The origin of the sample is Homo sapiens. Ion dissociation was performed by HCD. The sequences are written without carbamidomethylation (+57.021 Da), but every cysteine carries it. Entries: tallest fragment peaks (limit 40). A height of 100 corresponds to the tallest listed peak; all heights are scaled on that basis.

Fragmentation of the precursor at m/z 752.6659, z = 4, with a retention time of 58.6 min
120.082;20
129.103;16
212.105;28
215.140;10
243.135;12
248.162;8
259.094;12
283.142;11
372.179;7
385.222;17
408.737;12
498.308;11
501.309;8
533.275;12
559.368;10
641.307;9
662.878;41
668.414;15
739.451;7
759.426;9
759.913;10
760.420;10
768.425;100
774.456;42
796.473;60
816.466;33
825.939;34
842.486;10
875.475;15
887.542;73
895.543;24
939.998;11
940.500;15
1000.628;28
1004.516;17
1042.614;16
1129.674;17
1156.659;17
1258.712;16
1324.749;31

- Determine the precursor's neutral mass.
  Subtract 1.00728 from the m/z and multiply the result by 4: 3006.634 Da.

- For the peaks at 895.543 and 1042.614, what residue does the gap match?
  A difference of 147.071 is observed; it matches phenylalanine (F), residue mass 147.068.

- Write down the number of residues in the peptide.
  The peptide is 29 residues long.

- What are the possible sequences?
  KIIGFGSALLEEVDPNPANFVGAGIIHTK
Posterior probability: 99%

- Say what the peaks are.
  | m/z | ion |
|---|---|
| 120.08 | immonium F |
| 129.10 | y1-H2O+ |
| 212.11 | int. PN |
| 215.14 | int. LE-CO |
| 243.14 | int. LE |
| 248.16 | y2+ |
| 259.09 | int. EE |
| 283.14 | int. NPA |
| 372.18 | int. LEE |
| 385.22 | y3+ |
| 498.31 | y4+ |
| 559.37 | b5+ |
| 641.31 | int. PNPANF |
| 662.88 | y13++ |
| 668.41 | y6+ |
| 739.45 | y7+ |
| 759.43 | y15-H2O++ |
| 759.91 | y15-NH3++ |
| 760.42 | y15-NH3++ 13C |
| 768.43 | y15++ |
| 774.46 | b8+ |
| 796.47 | y8+ |
| 825.94 | y16++ |
| 875.48 | y17++ |
| 887.54 | b9+ |
| 895.54 | y9+ |
| 940.00 | y18++ |
| 940.50 | y18++ 13C |
| 1000.63 | b10+ |
| 1004.52 | y19++ |
| 1042.61 | y10+ |
| 1129.67 | b11+ |
| 1156.66 | y11+ |
| 1258.71 | b12+ |
| 1324.75 | y13+ |

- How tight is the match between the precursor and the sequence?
  A theoretical m/z of 752.6617 puts the error at +5.5 ppm.

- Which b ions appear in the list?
  b5, b8, b9, b10, b11 and b12.

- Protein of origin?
  AP-2 complex subunit alpha-2 (AP2A2, O94973), residues 869 to 897.